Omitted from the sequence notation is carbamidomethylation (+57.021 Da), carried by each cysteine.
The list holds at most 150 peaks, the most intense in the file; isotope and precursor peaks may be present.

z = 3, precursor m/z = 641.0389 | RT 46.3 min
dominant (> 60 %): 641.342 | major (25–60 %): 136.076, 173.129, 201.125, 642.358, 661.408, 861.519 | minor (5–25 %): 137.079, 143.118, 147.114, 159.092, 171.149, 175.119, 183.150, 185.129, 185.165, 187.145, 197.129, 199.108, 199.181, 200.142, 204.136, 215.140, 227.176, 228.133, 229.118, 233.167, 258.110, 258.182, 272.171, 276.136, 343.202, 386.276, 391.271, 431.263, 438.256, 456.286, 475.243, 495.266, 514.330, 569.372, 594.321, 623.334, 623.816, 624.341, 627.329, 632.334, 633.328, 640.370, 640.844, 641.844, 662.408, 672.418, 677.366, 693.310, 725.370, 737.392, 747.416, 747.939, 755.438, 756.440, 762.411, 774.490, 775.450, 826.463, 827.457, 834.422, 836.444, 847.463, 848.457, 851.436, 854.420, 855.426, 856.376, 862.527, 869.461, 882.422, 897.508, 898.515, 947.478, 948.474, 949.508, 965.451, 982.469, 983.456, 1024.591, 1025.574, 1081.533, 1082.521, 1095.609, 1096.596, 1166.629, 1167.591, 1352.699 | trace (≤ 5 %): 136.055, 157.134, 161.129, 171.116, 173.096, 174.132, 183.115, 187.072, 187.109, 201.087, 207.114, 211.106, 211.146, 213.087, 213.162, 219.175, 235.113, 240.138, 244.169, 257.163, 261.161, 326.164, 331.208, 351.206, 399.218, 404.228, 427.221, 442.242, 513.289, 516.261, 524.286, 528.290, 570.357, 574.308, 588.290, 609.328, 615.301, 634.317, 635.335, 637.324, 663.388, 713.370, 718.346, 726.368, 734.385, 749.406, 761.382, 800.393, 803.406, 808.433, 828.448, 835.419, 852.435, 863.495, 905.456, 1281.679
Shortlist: {"KVDIIADAAYSIFQKPK[+14.0157]": "low, 55%", "KVDIIADAAYSIFQK[+14.0157]PK": "very low, 30%"}
Organism: Homo sapiens
What each peak is for the leading candidate: y1 = 161.129, y2 = 258.182, y3 = 386.276, y4 = 514.330, y5 = 661.408, y5²⁺ = 331.208, y6 = 774.490, y7 = 861.519, y7²⁺ = 431.263, y8 = 1024.591, y9 = 1095.609, y11 = 1281.679, y12 = 1352.699, y15²⁺ = 847.463, b3 = 343.202, b4 = 456.286, b5 = 569.372, b7 = 755.438, b8 = 826.463, b9 = 897.508, b11²⁺ = 574.308, y1-H2O = 143.118, y3-NH3²⁺ = 185.129, y11-H2O²⁺ = 632.334, b2-NH3 = 211.146, internal-ADA = 258.110, internal-FQK = 404.228, immonium Y = 136.076, immonium Y+i = 137.079, y5+i = 662.408, b7+i = 756.440, y7+i = 862.527, b9+i = 898.515

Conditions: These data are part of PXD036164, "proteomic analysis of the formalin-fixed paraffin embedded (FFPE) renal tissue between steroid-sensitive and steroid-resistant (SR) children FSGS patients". The sample was obtained from Homo sapiens. Experimental condition: material: kidney biopsy, formalin-fixed paraffin-embedded; clinical group: focal segmental glomerulosclerosis (children). The protease here was trypsin. Data were collected with HCD fragmentation on Q Exactive HF.